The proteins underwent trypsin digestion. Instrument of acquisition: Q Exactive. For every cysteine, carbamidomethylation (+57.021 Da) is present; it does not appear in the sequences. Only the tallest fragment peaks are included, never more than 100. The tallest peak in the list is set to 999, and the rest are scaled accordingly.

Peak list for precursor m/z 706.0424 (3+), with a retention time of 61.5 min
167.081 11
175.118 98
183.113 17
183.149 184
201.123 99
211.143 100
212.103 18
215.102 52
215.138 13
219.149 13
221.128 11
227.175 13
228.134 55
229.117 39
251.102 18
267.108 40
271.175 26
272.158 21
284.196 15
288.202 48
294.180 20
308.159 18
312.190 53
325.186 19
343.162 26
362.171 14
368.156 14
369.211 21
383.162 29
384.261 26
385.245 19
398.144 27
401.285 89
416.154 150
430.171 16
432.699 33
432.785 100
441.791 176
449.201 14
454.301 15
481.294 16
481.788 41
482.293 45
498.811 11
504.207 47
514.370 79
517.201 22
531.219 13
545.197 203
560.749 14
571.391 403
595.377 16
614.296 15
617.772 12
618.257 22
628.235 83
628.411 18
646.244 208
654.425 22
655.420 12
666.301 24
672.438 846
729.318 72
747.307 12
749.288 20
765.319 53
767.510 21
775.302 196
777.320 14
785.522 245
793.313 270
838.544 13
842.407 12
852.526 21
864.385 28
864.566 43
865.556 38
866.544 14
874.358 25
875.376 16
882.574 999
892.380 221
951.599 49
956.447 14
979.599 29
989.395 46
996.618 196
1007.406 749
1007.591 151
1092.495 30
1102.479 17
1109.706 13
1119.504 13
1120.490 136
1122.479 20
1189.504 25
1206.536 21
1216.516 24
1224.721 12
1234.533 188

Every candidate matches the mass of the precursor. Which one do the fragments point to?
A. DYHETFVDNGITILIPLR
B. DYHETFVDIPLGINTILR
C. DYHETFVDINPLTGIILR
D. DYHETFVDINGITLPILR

C, sequence DYHETFVDINPLTGIILR. Matched b and y ion counts: 11 for A, 16 for B, 25 for C and 20 for D.

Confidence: 99%
Annotation: 175.118: y1+; 183.149: internal PL-CO; 201.123: internal DI-CO; 211.143: internal PL; 212.103: internal NP; 215.102: internal VD; 215.138: internal LT; 227.175: internal II; 228.134: internal IN; 229.117: internal DI; 251.102: a2+; 267.108: internal HE; 271.175: y2-NH3+; 272.158: internal LTG; 284.196: internal GII; 288.202: y2+; 294.180: internal PLT-H2O; 312.190: internal PLT; 325.186: internal INP; 343.162: internal DIN; 362.171: internal FVD; 368.156: internal HET; 369.211: internal PLTG; 384.261: y3-NH3+; 385.245: internal LTGI; 398.144: b3-H2O+; 401.285: y3+; 416.154: b3+; 430.171: internal YHE; 432.785: y8-H2O++; 441.791: y8++; 482.293: internal PLTGI; 498.811: y9++; 504.207: b8++; 514.370: y4+; 517.201: a4+; 531.219: internal YHET; 545.197: b4+; 560.749: b9++; 571.391: y5+; 595.377: internal PLTGII; 617.772: b10++; 628.235: b5-H2O+; 646.244: b5+; 654.425: y6-H2O+; 666.301: b11++; 672.438: y6+; 765.319: a6+; 767.510: y7-H2O+; 775.302: b6-H2O+; 785.522: y7+; 793.313: b6+; 864.385: a7+; 864.566: y8-H2O+; 865.556: y8-NH3+; 882.574: y8+; 892.380: b7+; 979.599: y9-NH3+; 989.395: b8-H2O+; 996.618: y9+; 1007.406: b8+; 1092.495: a9+; 1102.479: b9-H2O+; 1109.706: y10+; 1120.490: b9+; 1206.536: a10+; 1216.516: b10-H2O+; 1224.721: y11+; 1234.533: b10+